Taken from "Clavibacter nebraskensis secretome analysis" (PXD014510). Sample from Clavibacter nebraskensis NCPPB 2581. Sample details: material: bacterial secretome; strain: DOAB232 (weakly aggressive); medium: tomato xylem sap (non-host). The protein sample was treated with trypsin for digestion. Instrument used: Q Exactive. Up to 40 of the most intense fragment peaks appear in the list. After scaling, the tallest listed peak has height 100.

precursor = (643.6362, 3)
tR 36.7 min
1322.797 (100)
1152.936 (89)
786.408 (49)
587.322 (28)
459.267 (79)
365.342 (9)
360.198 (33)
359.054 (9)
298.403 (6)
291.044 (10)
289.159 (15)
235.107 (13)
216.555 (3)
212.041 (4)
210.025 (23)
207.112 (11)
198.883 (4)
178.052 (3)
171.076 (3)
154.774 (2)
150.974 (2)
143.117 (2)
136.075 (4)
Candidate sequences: {"AYLTGYGDAAC[Carbamidomethyl]QAQVAGGR": "very likely"}
Modifications: carbamidomethylation on C11
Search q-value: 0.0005
Protein's organism: Clavibacter nebraskensis
Neutral mass: 1927.887 Da
Identified fragments:
imm Y: 136.075
a2: 207.112
b2: 235.107
y3: 289.159
y4: 360.198
y5: 459.267
y6: 587.322
y8: 786.408